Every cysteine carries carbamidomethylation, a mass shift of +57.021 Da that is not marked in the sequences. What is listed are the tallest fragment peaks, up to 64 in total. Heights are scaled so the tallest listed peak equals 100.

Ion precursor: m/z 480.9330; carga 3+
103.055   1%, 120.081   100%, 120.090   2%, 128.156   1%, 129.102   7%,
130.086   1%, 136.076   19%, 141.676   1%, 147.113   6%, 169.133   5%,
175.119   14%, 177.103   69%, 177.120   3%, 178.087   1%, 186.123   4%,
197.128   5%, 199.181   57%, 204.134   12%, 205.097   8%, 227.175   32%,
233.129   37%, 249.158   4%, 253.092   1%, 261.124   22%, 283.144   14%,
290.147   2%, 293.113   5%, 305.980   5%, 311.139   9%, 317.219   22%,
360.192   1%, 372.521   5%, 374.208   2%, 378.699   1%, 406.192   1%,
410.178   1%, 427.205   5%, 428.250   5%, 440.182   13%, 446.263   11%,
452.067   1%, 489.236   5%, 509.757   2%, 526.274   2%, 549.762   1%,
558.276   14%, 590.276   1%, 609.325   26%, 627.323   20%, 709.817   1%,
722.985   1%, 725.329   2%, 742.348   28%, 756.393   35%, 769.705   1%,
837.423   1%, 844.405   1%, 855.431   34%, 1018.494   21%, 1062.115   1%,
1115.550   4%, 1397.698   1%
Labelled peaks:
  199.181 a2+
  855.431 y7+
  227.175 b2+
  742.348 y6+
  1018.494 y8+
  627.323 y5+
  136.076 imm(Y)
  175.119 y1+
  558.276 y9++
  427.205 y3+
  372.521 y9+++
  489.236 int. PYID
  1115.550 y9+
  509.757 y8++
  526.274 y4+
  374.208 int. PYI
  290.147 y2+
  725.329 y6-NH3+
  410.178 y3-NH3+
  360.192 int. VPY
  837.423 y7-H2O+
  549.762 y9-NH3++
Suggested sequence: LIVPYIDTVHDR
Assignment confidence: 99%
Theoretical neutral mass: 1439.7773 Da; Error: -0.1 ppm; Intensity explained: 38%; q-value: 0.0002; Protein: Radical SAM-superfamily protein (CD630_11580, Q18B18); Residues: 249-260; Organism: Clostridioides difficile; Residues the ladder does not order: none
Likely also present: GFFYELGK [z=2] - y1+ 147.113, y2+ 204.134, b2+ 205.097, y3+ 317.219, y4+ 446.263, y5+ 609.325, y6+ 756.393

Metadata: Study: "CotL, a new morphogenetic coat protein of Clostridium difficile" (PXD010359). The origin of the sample is Clostridioides difficile 630. The study characterises CotL, a spore coat protein of Clostridioides difficile needed for assembly of the spore coat and exosporium. Shotgun proteomics of purified spores was used to identify spore proteins. Only one run, from strain 630 spores, is deposited here. Enzymatic digestion was performed using trypsin. Instrument = Q Exactive HF; fragmentation = HCD.